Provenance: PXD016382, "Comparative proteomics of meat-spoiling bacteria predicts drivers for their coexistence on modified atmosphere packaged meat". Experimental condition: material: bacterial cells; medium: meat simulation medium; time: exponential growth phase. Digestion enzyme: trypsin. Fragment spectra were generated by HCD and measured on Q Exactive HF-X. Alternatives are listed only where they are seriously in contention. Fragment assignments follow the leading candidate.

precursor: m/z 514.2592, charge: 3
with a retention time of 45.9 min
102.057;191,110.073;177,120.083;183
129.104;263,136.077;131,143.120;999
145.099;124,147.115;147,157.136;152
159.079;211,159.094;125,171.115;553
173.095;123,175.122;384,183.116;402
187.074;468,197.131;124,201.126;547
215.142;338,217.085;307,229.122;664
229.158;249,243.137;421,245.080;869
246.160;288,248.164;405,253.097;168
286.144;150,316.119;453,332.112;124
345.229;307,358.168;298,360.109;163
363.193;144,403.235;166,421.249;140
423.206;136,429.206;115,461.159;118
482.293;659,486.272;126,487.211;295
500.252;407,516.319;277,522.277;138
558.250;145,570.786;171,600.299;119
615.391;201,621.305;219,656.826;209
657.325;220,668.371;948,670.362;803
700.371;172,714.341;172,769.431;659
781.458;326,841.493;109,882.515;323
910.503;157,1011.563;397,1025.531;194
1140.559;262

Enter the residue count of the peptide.
It has 13 residues.

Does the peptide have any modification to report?
No, none to report.

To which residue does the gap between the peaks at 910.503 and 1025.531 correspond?
That is a gap of 115.028, so it matches aspartate (D) (residue mass 115.027).

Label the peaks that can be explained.
175.122: y1
246.160: y2
345.229: y3
482.293: y4
668.371: y5
781.458: y6
910.503: y7
1025.531: y8
1140.559: y9
570.786: y9++
621.305: y10++
656.826: y11++
714.341: y12++
229.122: b2
201.126: a2
332.112: int. TDD
358.168: int. DEI
360.109: int. DDE
461.159: int. TDDE
102.057: imm. E
110.073: imm. H
159.094: imm. W
657.325: y11++ M+1

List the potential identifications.
LDATDDEIWHVAR (99%)
Probable second peptide in the scan: VADEIEIVGIHDTK [z=3] - y1 147.115, b2 171.115, y2 248.164, b3 286.144, y3 363.193, y4 500.252, y6 670.362, y7 769.431, y8 882.515, y9 1011.563